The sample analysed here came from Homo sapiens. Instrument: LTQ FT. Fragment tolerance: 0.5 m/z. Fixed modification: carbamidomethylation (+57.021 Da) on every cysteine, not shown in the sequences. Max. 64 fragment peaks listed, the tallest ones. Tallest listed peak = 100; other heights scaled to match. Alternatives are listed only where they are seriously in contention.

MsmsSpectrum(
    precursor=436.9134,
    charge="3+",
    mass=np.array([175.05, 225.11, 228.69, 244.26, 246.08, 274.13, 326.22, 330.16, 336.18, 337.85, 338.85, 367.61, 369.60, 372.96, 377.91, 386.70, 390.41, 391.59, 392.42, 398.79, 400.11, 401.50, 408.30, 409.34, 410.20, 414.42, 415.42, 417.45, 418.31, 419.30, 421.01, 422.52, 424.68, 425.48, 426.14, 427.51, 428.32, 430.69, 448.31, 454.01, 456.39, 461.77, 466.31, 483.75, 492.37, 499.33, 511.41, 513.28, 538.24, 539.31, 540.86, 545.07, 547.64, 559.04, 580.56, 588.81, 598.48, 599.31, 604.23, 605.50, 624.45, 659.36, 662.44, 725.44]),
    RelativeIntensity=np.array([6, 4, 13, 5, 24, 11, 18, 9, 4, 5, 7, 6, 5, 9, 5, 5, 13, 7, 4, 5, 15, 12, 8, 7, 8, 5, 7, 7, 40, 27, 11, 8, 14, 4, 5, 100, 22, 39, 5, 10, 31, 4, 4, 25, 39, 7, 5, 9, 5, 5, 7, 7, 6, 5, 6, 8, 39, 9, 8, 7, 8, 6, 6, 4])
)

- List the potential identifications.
  LLGIGGHLSP[Oxidation]QGK[Oxidation]
Estimated confidence: almost certain, 98%

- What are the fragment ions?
  598.48 (y12^2+), 456.39 (y9^2+), 400.11 (y7^2+), 424.68 (b9^2+), 330.16 (y3-18), 513.28 (y10^2+), 511.41 (b6)

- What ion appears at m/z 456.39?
  The peak at m/z 456.39 belongs to y9^2+, i.e. the last 9 residues (GGHLSPQGK), charge 2+.